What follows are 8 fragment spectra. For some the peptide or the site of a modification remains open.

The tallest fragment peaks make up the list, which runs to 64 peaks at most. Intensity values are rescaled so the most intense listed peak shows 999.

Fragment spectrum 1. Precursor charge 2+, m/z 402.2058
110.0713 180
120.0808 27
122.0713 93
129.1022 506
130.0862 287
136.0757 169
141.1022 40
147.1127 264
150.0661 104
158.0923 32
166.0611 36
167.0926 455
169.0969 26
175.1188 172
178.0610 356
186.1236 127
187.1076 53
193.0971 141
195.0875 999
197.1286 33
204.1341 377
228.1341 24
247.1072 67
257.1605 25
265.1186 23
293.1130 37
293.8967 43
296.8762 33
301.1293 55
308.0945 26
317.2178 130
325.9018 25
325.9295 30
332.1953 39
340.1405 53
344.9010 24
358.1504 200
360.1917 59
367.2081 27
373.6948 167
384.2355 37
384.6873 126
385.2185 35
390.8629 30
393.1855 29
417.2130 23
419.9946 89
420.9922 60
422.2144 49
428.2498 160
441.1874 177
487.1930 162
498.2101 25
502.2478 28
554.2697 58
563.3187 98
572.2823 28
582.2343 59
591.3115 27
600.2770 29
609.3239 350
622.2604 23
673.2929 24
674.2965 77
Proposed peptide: GHYT[+27.9949]IGK
ID confidence: 90%
Could also be: -
Matched intensity: 66%
Marked peaks:
110.0713 180 Imm-H
120.0808 27 unassigned
122.0713 93 unassigned
129.1022 506 y1-H2O
130.0862 287 y1-NH3
136.0757 169 Imm-Y
141.1022 40 unassigned
147.1127 264 y1
150.0661 104 unassigned
158.0923 32 unassigned
166.0611 36 unassigned
167.0926 455 a2
169.0969 26 unassigned
175.1188 172 unassigned
178.0610 356 unassigned
186.1236 127 y2-H2O
187.1076 53 y2-NH3
193.0971 141 unassigned
195.0875 999 b2
197.1286 33 unassigned
204.1341 377 y2
228.1341 24 unassigned
247.1072 67 unassigned
257.1605 25 unassigned
265.1186 23 YT[+27.9949]-CO internal
293.1130 37 YT[+27.9949] internal
293.8967 43 unassigned
296.8762 33 unassigned
301.1293 55 HY internal
308.0945 26 unassigned
317.2178 130 y3
325.9018 25 unassigned
325.9295 30 unassigned
332.1953 39 unassigned
340.1405 53 b3-H2O
344.9010 24 unassigned
358.1504 200 b3
360.1917 59 unassigned
367.2081 27 unassigned
373.6948 167 y6++
384.2355 37 unassigned
384.6873 126 unassigned
385.2185 35 unassigned
390.8629 30 unassigned
393.1855 29 unassigned
417.2130 23 unassigned
419.9946 89 unassigned
420.9922 60 unassigned
422.2144 49 unassigned
428.2498 160 y4-H2O
441.1874 177 unassigned
487.1930 162 b4
498.2101 25 unassigned
502.2478 28 unassigned
554.2697 58 unassigned
563.3187 98 unassigned
572.2823 28 a5
582.2343 59 unassigned
591.3115 27 y5-H2O
600.2770 29 b5
609.3239 350 y5
622.2604 23 unassigned
673.2929 24 unassigned
674.2965 77 unassigned

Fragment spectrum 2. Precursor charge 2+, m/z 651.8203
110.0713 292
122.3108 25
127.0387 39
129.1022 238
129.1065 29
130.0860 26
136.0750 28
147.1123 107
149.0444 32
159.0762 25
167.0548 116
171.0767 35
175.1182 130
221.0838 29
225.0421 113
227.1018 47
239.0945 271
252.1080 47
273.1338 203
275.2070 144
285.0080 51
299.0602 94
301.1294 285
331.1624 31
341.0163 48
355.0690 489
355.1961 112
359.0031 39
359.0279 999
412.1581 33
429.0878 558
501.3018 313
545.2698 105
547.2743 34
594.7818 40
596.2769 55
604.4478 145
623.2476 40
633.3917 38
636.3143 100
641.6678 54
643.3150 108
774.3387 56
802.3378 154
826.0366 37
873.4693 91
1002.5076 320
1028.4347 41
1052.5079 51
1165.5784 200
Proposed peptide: HYEGS[+27.9949]TVPEKK
ID confidence: 55%
Could also be: HYEGST[+27.9949]VPEKK, probability 30%; other, probability 15%
The fragments leave the site open.
Marked peaks (best match):
110.0713 292 Imm-H
122.3108 25 unassigned
127.0387 39 unassigned
129.1022 238 y1-H2O
129.1065 29 unassigned
130.0860 26 y1-NH3
136.0750 28 Imm-Y
147.1123 107 y1
149.0444 32 unassigned
159.0762 25 unassigned
167.0548 116 unassigned
171.0767 35 unassigned
175.1182 130 unassigned
221.0838 29 unassigned
225.0421 113 unassigned
227.1018 47 unassigned
239.0945 271 unassigned
252.1080 47 unassigned
273.1338 203 a2
275.2070 144 y2
285.0080 51 unassigned
299.0602 94 unassigned
301.1294 285 b2
331.1624 31 unassigned
341.0163 48 unassigned
355.0690 489 unassigned
355.1961 112 PEK internal
359.0031 39 unassigned
359.0279 999 unassigned
412.1581 33 b3-H2O
429.0878 558 unassigned
501.3018 313 y4
545.2698 105 unassigned
547.2743 34 unassigned
594.7818 40 unassigned
596.2769 55 unassigned
604.4478 145 unassigned
623.2476 40 unassigned
633.3917 38 unassigned
636.3143 100 unassigned
641.6678 54 unassigned
643.3150 108 prec-NH3++
774.3387 56 a7
802.3378 154 b7
826.0366 37 unassigned
873.4693 91 y8
1002.5076 320 y9
1028.4347 41 b9
1052.5079 51 unassigned
1165.5784 200 y10

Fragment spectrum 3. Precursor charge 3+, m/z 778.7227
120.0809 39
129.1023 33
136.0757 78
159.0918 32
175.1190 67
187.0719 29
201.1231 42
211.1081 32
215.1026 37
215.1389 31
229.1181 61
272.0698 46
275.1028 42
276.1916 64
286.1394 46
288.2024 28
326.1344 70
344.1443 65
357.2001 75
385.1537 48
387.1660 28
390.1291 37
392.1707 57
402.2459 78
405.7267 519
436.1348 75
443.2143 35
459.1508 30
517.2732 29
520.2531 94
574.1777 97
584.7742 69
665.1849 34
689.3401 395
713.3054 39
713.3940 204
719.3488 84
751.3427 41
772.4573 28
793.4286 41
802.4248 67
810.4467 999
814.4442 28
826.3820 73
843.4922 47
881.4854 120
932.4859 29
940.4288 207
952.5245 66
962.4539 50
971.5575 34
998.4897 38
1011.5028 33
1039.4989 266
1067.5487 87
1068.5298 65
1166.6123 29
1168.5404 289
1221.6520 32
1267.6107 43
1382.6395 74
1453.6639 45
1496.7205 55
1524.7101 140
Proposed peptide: C[+57.0215]Q[-17.0265]LGDRLNVEVDAAPPVDLNR
ID confidence: 70%
Could also be: other, probability 30%
Marked peaks:
120.0809 39 unassigned
129.1023 33 unassigned
136.0757 78 unassigned
159.0918 32 unassigned
175.1190 67 y1
187.0719 29 DA internal
201.1231 42 VE-CO internal
211.1081 32 VE-H2O internal
215.1026 37 VD internal
215.1389 31 unassigned
229.1181 61 VE internal
272.0698 46 b2
275.1028 42 unassigned
276.1916 64 unassigned
286.1394 46 LGD internal
288.2024 28 unassigned
326.1344 70 EVD-H2O internal
344.1443 65 EVD internal
357.2001 75 y6++
385.1537 48 b3
387.1660 28 unassigned
390.1291 37 unassigned
392.1707 57 unassigned
402.2459 78 y3
405.7267 519 y7++
436.1348 75 unassigned
443.2143 35 VEVD internal
459.1508 30 unassigned
517.2732 29 y4
520.2531 94 b9++
574.1777 97 unassigned
584.7742 69 b10++
665.1849 34 unassigned
689.3401 395 unassigned
713.3054 39 b6
713.3940 204 y6
719.3488 84 unassigned
751.3427 41 unassigned
772.4573 28 unassigned
793.4286 41 unassigned
802.4248 67 y15-H2O++
810.4467 999 y7
814.4442 28 unassigned
826.3820 73 b7
843.4922 47 unassigned
881.4854 120 y8
932.4859 29 unassigned
940.4288 207 b8
952.5245 66 y9
962.4539 50 unassigned
971.5575 34 unassigned
998.4897 38 unassigned
1011.5028 33 a9
1039.4989 266 b9
1067.5487 87 y10
1068.5298 65 unassigned
1166.6123 29 y11
1168.5404 289 b10
1221.6520 32 unassigned
1267.6107 43 b11
1382.6395 74 b12
1453.6639 45 b13
1496.7205 55 a14
1524.7101 140 b14

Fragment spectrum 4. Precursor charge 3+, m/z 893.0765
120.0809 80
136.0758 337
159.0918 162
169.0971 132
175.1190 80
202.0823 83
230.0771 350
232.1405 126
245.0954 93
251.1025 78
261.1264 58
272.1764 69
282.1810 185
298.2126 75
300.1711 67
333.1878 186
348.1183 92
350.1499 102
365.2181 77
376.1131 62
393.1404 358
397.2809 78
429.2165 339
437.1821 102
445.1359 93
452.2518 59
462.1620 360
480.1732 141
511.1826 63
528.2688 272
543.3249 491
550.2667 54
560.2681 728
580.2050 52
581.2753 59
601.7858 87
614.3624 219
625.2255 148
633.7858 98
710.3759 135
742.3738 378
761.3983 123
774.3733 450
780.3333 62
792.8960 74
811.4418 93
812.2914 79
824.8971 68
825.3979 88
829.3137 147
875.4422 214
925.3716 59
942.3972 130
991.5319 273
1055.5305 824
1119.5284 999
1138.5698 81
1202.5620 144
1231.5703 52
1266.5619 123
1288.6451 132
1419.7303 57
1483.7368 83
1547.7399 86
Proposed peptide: NDYSYWLSTPALM[+15.9949]PM[+31.9898]NMAPITGR
ID confidence: 50%
Could also be: NDYSYWLSTPALM[+15.9949]PMNM[+31.9898]APITGR, probability 40%
The fragments leave the site open.
Marked peaks (best match):
120.0809 80 unassigned
136.0758 337 Imm-Y
159.0918 162 Imm-W
169.0971 132 PA internal
175.1190 80 y1
202.0823 83 a2
230.0771 350 b2
232.1405 126 y2
245.0954 93 M[+15.9949]P internal
251.1025 78 YS internal
261.1264 58 LM[+15.9949] internal
272.1764 69 WL-CO internal
282.1810 185 PAL internal
298.2126 75 unassigned
300.1711 67 WL internal
333.1878 186 y3
348.1183 92 unassigned
350.1499 102 YW internal
365.2181 77 unassigned
376.1131 62 b3-NH3
393.1404 358 b3
397.2809 78 unassigned
429.2165 339 PALM[+15.9949] internal
437.1821 102 SYW internal
445.1359 93 unassigned
452.2518 59 unassigned
462.1620 360 b4-H2O
480.1732 141 b4
511.1826 63 unassigned
528.2688 272 unassigned
543.3249 491 y5
550.2667 54 SYWL internal
560.2681 728 y10++
580.2050 52 unassigned
581.2753 59 unassigned
601.7858 87 y11-CH4SO++
614.3624 219 y6
625.2255 148 b5-H2O
633.7858 98 y11++
710.3759 135 unassigned
742.3738 378 y14-CH4SO++
761.3983 123 unassigned
774.3733 450 y14++
780.3333 62 unassigned
792.8960 74 y15-CH4SO++
811.4418 93 unassigned
812.2914 79 b6-NH3
824.8971 68 y15++
825.3979 88 y15++ M+1
829.3137 147 b6
875.4422 214 unassigned
925.3716 59 b7-NH3
942.3972 130 b7
991.5319 273 unassigned
1055.5305 824 unassigned
1119.5284 999 y10
1138.5698 81 unassigned
1202.5620 144 y11-CH4SO
1231.5703 52 unassigned
1266.5619 123 y11
1288.6451 132 unassigned
1419.7303 57 unassigned
1483.7368 83 y14-CH4SO
1547.7399 86 y14

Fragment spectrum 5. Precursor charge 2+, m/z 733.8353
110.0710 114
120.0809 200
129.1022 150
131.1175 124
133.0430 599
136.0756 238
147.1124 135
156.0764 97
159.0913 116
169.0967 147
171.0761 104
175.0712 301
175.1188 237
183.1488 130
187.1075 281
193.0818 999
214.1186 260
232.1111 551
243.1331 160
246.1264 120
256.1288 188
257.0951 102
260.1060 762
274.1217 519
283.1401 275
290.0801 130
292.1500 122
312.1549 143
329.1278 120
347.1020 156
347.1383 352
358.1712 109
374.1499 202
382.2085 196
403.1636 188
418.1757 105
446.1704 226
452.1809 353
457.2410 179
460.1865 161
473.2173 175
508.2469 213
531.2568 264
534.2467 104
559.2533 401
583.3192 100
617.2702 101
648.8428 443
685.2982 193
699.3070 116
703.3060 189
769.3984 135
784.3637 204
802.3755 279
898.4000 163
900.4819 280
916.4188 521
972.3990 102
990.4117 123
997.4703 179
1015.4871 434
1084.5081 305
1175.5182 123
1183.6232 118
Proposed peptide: LC[+57.0215]EGVGSVNVC[+57.0215]VSS
ID confidence: 99%
Could also be: -
Matched intensity: 53%
Marked peaks:
110.0710 114 unassigned
120.0809 200 unassigned
129.1022 150 unassigned
131.1175 124 unassigned
133.0430 599 Imm-C(cam)
136.0756 238 unassigned
147.1124 135 unassigned
156.0764 97 unassigned
159.0913 116 unassigned
169.0967 147 unassigned
171.0761 104 unassigned
175.0712 301 y2-H2O
175.1188 237 unassigned
183.1488 130 unassigned
187.1075 281 unassigned
193.0818 999 y2
214.1186 260 GVG internal
232.1111 551 unassigned
243.1331 160 unassigned
246.1264 120 a2
256.1288 188 unassigned
257.0951 102 unassigned
260.1060 762 unassigned
274.1217 519 b2
283.1401 275 unassigned
290.0801 130 unassigned
292.1500 122 y3
312.1549 143 unassigned
329.1278 120 C[+57.0215]VS-H2O internal
347.1020 156 C[+57.0215]EG internal
347.1383 352 C[+57.0215]VS internal
358.1712 109 GSVN internal
374.1499 202 NVC[+57.0215] internal
382.2085 196 unassigned
403.1636 188 b3
418.1757 105 unassigned
446.1704 226 C[+57.0215]EGV internal
452.1809 353 y4
457.2410 179 unassigned
460.1865 161 b4
473.2173 175 VNVC[+57.0215] internal
508.2469 213 unassigned
531.2568 264 a5
534.2467 104 unassigned
559.2533 401 b5
583.3192 100 unassigned
617.2702 101 unassigned
648.8428 443 unassigned
685.2982 193 b7-H2O
699.3070 116 unassigned
703.3060 189 b7
769.3984 135 unassigned
784.3637 204 b8-H2O
802.3755 279 b8
898.4000 163 b9-H2O
900.4819 280 unassigned
916.4188 521 b9
972.3990 102 unassigned
990.4117 123 unassigned
997.4703 179 b10-H2O
1015.4871 434 b10
1084.5081 305 unassigned
1175.5182 123 b11
1183.6232 118 unassigned

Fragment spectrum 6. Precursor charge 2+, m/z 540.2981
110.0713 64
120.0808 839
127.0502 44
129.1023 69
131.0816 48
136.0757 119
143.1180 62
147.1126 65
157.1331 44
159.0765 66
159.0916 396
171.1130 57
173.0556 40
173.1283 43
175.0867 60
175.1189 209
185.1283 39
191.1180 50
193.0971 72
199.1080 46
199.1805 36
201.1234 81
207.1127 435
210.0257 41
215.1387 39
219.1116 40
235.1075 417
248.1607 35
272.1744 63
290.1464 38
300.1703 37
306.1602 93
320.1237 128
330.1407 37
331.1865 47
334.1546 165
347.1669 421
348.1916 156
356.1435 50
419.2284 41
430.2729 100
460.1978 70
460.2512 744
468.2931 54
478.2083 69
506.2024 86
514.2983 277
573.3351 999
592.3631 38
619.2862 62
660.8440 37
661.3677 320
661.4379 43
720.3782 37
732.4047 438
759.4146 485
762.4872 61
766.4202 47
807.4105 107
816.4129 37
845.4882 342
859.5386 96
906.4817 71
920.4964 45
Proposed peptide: SFLAFPT[+27.9949]LR
ID confidence: 85%
Could also be: other, probability 15%
Matched intensity: 37%
Marked peaks:
110.0713 64 unassigned
120.0808 839 Imm-F
127.0502 44 unassigned
129.1023 69 unassigned
131.0816 48 unassigned
136.0757 119 unassigned
143.1180 62 unassigned
147.1126 65 unassigned
157.1331 44 unassigned
159.0765 66 unassigned
159.0916 396 unassigned
171.1130 57 unassigned
173.0556 40 unassigned
173.1283 43 unassigned
175.0867 60 unassigned
175.1189 209 y1
185.1283 39 unassigned
191.1180 50 unassigned
193.0971 72 unassigned
199.1080 46 unassigned
199.1805 36 unassigned
201.1234 81 unassigned
207.1127 435 a2
210.0257 41 unassigned
215.1387 39 unassigned
219.1116 40 unassigned
235.1075 417 b2
248.1607 35 unassigned
272.1744 63 unassigned
290.1464 38 unassigned
300.1703 37 unassigned
306.1602 93 unassigned
320.1237 128 unassigned
330.1407 37 unassigned
331.1865 47 y5++
334.1546 165 unassigned
347.1669 421 unassigned
348.1916 156 b3
356.1435 50 unassigned
419.2284 41 b4
430.2729 100 unassigned
460.1978 70 unassigned
460.2512 744 unassigned
468.2931 54 unassigned
478.2083 69 unassigned
506.2024 86 unassigned
514.2983 277 y4
573.3351 999 unassigned
592.3631 38 unassigned
619.2862 62 unassigned
660.8440 37 unassigned
661.3677 320 y5
661.4379 43 unassigned
720.3782 37 unassigned
732.4047 438 y6
759.4146 485 unassigned
762.4872 61 unassigned
766.4202 47 unassigned
807.4105 107 unassigned
816.4129 37 unassigned
845.4882 342 y7
859.5386 96 unassigned
906.4817 71 unassigned
920.4964 45 unassigned

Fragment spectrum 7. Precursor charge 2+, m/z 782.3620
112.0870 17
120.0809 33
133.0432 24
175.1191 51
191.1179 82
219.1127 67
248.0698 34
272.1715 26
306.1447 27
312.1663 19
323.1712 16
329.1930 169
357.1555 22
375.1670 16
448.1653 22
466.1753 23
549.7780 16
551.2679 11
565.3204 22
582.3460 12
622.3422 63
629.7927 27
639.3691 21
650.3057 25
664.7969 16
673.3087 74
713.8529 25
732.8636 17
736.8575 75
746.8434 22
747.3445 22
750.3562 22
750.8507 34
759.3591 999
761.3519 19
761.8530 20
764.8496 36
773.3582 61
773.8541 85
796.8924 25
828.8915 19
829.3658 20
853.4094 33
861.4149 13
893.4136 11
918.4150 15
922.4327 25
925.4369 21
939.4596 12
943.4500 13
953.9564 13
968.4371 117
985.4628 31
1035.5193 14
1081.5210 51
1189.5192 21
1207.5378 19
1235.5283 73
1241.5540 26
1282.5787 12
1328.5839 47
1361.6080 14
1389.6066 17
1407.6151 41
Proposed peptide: AFSC[+57.0215]IS[+27.9949]AC[+57.0215]GPRPGR
ID confidence: 90%
Could also be: -
Matched intensity: 47%
Marked peaks:
112.0870 17 Imm-R-NH3
120.0809 33 Imm-F
133.0432 24 Imm-C(cam)
175.1191 51 y1
191.1179 82 a2
219.1127 67 b2
248.0698 34 SC[+57.0215] internal
272.1715 26 unassigned
306.1447 27 b3
312.1663 19 y3-NH3
323.1712 16 unassigned
329.1930 169 y3
357.1555 22 unassigned
375.1670 16 unassigned
448.1653 22 b4-H2O
466.1753 23 b4
549.7780 16 y10++
551.2679 11 unassigned
565.3204 22 y5-NH3
582.3460 12 y5
622.3422 63 y6-NH3
629.7927 27 y11++
639.3691 21 y6
650.3057 25 unassigned
664.7969 16 y12-NH3++
673.3087 74 y12++
713.8529 25 unassigned
732.8636 17 unassigned
736.8575 75 unassigned
746.8434 22 y13++
747.3445 22 y13++ M+1
750.3562 22 unassigned
750.8507 34 unassigned
759.3591 999 unassigned
761.3519 19 unassigned
761.8530 20 unassigned
764.8496 36 unassigned
773.3582 61 prec-H2O++
773.8541 85 prec-NH3++
796.8924 25 unassigned
828.8915 19 unassigned
829.3658 20 unassigned
853.4094 33 y8-NH3
861.4149 13 unassigned
893.4136 11 unassigned
918.4150 15 unassigned
922.4327 25 unassigned
925.4369 21 unassigned
939.4596 12 unassigned
943.4500 13 unassigned
953.9564 13 unassigned
968.4371 117 y9-NH3
985.4628 31 y9
1035.5193 14 unassigned
1081.5210 51 y10-NH3
1189.5192 21 unassigned
1207.5378 19 a11
1235.5283 73 b11
1241.5540 26 y11-NH3
1282.5787 12 unassigned
1328.5839 47 y12-NH3
1361.6080 14 a13
1389.6066 17 b13
1407.6151 41 unassigned

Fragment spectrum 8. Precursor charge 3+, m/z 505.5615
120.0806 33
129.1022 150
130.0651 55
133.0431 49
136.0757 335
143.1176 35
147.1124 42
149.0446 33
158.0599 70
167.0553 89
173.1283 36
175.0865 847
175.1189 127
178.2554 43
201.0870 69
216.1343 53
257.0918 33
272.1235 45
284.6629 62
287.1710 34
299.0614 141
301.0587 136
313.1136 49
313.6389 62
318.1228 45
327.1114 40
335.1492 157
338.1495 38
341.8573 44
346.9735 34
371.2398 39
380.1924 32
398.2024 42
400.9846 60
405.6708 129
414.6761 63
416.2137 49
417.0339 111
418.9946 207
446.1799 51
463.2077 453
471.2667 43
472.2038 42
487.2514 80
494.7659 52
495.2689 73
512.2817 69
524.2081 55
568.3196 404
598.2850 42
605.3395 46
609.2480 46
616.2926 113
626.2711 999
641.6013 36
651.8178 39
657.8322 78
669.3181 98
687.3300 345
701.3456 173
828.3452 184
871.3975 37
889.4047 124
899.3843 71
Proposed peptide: SKAEAEAW[+15.9949]YQC[+57.0215]R
ID confidence: 90%
Could also be: -
Matched intensity: 51%
Marked peaks:
120.0806 33 unassigned
129.1022 150 unassigned
130.0651 55 unassigned
133.0431 49 Imm-C(cam)
136.0757 335 Imm-Y
143.1176 35 unassigned
147.1124 42 unassigned
149.0446 33 unassigned
158.0599 70 unassigned
167.0553 89 unassigned
173.1283 36 unassigned
175.0865 847 unassigned
175.1189 127 y1
178.2554 43 unassigned
201.0870 69 AE internal
216.1343 53 b2
257.0918 33 unassigned
272.1235 45 AEA internal
284.6629 62 unassigned
287.1710 34 b3
299.0614 141 unassigned
301.0587 136 unassigned
313.1136 49 unassigned
313.6389 62 y4++
318.1228 45 y2-NH3
327.1114 40 unassigned
335.1492 157 y2
338.1495 38 unassigned
341.8573 44 unassigned
346.9735 34 unassigned
371.2398 39 unassigned
380.1924 32 unassigned
398.2024 42 b4-H2O
400.9846 60 unassigned
405.6708 129 unassigned
414.6761 63 y5++
416.2137 49 b4
417.0339 111 unassigned
418.9946 207 unassigned
446.1799 51 y3-NH3
463.2077 453 y3
471.2667 43 unassigned
472.2038 42 unassigned
487.2514 80 b5
494.7659 52 unassigned
495.2689 73 unassigned
512.2817 69 unassigned
524.2081 55 unassigned
568.3196 404 unassigned
598.2850 42 b6-H2O
605.3395 46 unassigned
609.2480 46 y4-NH3
616.2926 113 b6
626.2711 999 y4
641.6013 36 unassigned
651.8178 39 unassigned
657.8322 78 unassigned
669.3181 98 b7-H2O
687.3300 345 b7
701.3456 173 unassigned
828.3452 184 y5
871.3975 37 b8-H2O
889.4047 124 b8
899.3843 71 y6

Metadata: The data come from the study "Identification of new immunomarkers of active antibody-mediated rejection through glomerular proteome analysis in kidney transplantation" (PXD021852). Derived from Homo sapiens. The peptides result from digestion with trypsin. What were the spectra measured on? Orbitrap Fusion Lumos.